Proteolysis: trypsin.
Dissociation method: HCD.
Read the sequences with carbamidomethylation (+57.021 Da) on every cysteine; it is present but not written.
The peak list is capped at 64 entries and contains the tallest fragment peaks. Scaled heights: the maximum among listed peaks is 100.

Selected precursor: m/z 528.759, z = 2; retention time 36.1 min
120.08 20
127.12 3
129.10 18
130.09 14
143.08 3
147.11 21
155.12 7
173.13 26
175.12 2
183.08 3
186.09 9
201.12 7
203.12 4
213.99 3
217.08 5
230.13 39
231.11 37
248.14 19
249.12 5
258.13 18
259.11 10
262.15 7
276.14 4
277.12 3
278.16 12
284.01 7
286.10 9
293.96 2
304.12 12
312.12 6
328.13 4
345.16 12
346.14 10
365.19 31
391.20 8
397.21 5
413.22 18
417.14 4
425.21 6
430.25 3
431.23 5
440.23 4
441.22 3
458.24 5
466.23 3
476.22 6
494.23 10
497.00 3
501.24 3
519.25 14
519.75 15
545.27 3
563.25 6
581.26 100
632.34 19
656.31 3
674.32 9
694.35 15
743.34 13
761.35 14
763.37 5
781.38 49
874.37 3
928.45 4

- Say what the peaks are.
  immonium F = 120.08, y1-H2O = 129.10, y1-NH3 = 130.09, y1 = 147.11, internal SI-CO = 173.13, internal SI = 201.12, internal SE = 217.08, a2 = 248.14, b2-H2O = 258.13, b2-NH3 = 259.11, b2 = 276.14, y2 = 278.16, internal SES-H2O = 286.10, internal SES = 304.12, b3-H2O = 345.16, b3-NH3 = 346.14, y3 = 365.19, y7²⁺ = 391.20, b4-H2O = 458.24, y4-H2O = 476.22, y4 = 494.23, precursor-H2O²⁺ = 519.75, b5-H2O = 545.27, y5-H2O = 563.25, y5 = 581.26, b6-H2O = 674.32, y6 = 694.35, b7-H2O = 761.35, y7-H2O = 763.37, y7 = 781.38, y8 = 928.45

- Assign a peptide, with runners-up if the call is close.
  1. QFSISESMK, very high, 99%

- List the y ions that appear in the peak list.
  y1, y2, y3, y4, y5, y6, y7 and y8.

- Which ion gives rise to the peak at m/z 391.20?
  That peak, m/z 391.20, is y7²⁺: the last 7 residues (SISESMK), charge 2+.

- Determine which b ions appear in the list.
  b2.